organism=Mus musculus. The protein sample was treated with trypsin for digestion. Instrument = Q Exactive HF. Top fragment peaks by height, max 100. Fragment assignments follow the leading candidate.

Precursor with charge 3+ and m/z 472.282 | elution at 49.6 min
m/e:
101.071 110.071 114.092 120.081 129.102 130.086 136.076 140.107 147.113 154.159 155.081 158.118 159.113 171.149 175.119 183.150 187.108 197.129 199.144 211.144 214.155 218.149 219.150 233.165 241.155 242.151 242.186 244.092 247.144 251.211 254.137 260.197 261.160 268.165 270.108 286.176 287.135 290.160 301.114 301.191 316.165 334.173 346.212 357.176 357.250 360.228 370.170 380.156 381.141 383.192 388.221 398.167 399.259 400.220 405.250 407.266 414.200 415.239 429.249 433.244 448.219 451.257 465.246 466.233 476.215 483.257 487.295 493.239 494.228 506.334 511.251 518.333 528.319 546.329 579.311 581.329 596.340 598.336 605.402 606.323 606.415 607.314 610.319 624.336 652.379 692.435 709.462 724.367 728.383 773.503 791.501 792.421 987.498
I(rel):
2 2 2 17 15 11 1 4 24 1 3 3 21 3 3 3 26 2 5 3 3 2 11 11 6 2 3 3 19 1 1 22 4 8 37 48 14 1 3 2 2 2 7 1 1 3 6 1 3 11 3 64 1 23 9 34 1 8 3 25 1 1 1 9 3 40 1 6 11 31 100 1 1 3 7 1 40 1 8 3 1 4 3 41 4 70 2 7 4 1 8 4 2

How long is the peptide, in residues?
Residues: 13.

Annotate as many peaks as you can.
y1 = 147.113; y2 = 260.197; y3 = 407.266; y4 = 506.334; y5 = 605.402; y6 = 692.435; y7 = 791.501; b2 = 211.144; b3 = 268.165; b4 = 383.192; b5 = 511.251; b6 = 624.336; y1-H2O = 129.102; y1-NH3 = 130.086; y2-H2O = 242.186; b5-H2O = 493.239; b5-NH3 = 494.228; b6-H2O = 606.323; b6-NH3 = 607.314; b8-H2O = 792.421; a2 = 183.150; a5 = 483.257; a6 = 596.340; internal PG = 155.081; internal VS-CO = 159.113; internal VV-CO = 171.149; internal VS = 187.108; internal VV = 199.144; internal QI-CO = 214.155; internal VF-CO = 219.150; internal FI-CO = 233.165; internal QI = 242.151; internal DQ = 244.092; internal VF = 247.144; internal FI = 261.160; internal PGD = 270.108; internal VSV = 286.176; internal GDQ = 301.114; internal VVF = 346.212; internal DQI = 357.176; internal VFI = 360.228; internal PGDQ = 398.167; internal IVSV = 399.259; internal GDQI = 414.200; internal SVVF = 433.244; internal PGDQIV = 610.319; immonium Q = 101.071; immonium F = 120.081

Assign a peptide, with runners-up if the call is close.
- IPGDQIVSVVFIK (99%)

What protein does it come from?
Basement membrane-specific heparan sulfate proteoglycan core protein (Hspg2, Q05793), residues 126 to 138.

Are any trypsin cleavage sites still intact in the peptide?
Zero missed sites.

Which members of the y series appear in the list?
y1, y2, y3, y4, y5, y6 and y7.

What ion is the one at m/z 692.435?
The peak at m/z 692.435 is the ion y6, which here means the last 6 residues (SVVFIK), charge 1+.